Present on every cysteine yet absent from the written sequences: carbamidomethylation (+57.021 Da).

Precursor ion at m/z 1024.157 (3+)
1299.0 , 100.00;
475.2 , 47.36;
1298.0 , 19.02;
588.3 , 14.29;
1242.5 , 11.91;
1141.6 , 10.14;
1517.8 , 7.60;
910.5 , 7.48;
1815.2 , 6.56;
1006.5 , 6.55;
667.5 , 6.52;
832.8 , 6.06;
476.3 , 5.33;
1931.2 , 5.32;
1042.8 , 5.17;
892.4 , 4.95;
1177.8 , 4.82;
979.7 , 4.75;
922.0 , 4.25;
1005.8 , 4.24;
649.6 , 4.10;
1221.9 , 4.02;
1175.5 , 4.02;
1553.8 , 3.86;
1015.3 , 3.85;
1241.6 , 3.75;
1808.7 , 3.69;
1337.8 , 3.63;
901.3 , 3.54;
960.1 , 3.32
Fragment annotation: 475.2 [y4], 588.3 [y5], 1141.6 [y10], 1042.8 [b9], 1177.8 [b20++], 1241.6 [b21++], 1298.0 [b22++], 979.7 [b25+++], 1337.8 [b23-H2O++], 476.3 [y4 isotope]
Peptide matches:
* YREVNGLPIMESNYFDPSKIQLPEDD selected as M+1 - weak, 55%

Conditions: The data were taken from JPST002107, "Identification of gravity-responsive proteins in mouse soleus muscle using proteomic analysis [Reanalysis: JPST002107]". Taxon: Mus musculus. Protease used: trypsin. The instrument was LTQ Orbitrap Elite, and the fragmentation method was CID. Fragment m/z values are accurate only to about 0.5.